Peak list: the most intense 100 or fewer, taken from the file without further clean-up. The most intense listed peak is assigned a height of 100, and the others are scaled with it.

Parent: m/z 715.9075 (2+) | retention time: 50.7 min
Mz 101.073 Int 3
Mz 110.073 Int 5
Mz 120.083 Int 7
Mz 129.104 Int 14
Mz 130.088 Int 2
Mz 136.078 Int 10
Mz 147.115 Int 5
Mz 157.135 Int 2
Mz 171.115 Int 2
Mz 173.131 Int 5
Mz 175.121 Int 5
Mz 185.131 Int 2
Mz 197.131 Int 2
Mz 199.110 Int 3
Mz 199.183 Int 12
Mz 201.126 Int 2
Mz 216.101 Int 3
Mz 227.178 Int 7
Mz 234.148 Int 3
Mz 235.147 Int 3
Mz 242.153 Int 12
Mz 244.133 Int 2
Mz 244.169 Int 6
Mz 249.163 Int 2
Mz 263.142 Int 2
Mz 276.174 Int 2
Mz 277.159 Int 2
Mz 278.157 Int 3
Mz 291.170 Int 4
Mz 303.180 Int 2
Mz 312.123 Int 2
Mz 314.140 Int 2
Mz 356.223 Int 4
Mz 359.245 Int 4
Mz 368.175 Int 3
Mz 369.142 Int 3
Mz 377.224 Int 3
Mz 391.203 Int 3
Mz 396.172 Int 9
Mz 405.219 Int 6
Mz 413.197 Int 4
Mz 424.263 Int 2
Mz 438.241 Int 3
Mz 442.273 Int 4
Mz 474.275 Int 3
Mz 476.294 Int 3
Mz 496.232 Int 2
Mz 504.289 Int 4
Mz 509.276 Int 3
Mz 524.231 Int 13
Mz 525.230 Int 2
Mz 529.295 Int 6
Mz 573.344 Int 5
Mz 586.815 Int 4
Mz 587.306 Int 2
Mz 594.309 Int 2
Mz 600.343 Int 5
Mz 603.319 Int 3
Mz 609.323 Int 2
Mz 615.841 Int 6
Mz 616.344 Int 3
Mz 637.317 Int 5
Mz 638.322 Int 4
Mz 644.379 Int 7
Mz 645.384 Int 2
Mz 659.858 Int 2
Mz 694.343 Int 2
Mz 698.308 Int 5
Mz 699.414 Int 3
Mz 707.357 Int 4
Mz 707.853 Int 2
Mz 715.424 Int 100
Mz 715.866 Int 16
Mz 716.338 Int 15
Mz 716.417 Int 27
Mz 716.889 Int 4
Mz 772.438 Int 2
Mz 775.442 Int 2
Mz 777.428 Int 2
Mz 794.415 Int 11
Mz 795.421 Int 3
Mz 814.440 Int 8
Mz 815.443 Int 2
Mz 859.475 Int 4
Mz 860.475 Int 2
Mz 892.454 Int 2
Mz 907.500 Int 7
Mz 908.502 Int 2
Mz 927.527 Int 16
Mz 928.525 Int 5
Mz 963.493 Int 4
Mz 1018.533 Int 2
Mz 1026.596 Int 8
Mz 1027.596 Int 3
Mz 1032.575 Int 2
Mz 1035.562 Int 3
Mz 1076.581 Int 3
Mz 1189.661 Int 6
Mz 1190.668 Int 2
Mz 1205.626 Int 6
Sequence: GAIYVIDVASPTPK (secure)
Theoretical neutral mass: 1429.7817 Da
Mass error: +13.1 ppm
Explained intensity: 24%
Protein: Nucleoside-diphosphate-sugar epimerase (C122C_1118, A0ABM9UZK0)
Residues: 77-90
Residues whose order the peaks leave open: G1-I3, A9-S10, P11-T12
Annotation:
101.073,a2
129.104,y1-H2O
130.088,y1-NH3
136.078,imm. Y
147.115,y1
242.153,b3
244.169,y2
377.224,a4
405.219,b4
424.263,y4-H2O
442.273,y4
476.294,a5
504.289,b5
586.815,y11-NH3++
600.343,y6
699.414,y7
814.440,y8
815.443,y8 iso1
927.527,y9
928.525,y9 iso1
1026.596,y10
1027.596,y10 iso1
1189.661,y11
1190.668,y11 iso1
Further peaks fit a co-eluting peptide: LIELADKLEEMK, charge 2, m/z 716.40; its peaks: b2 227.178, y2 278.157, b3 356.223, y6 777.428, y7 892.454, y8 963.493, y9 1076.581, y10 1205.626

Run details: Digestion was done with trypsin. Acquisition: HCD on Q Exactive HF-X.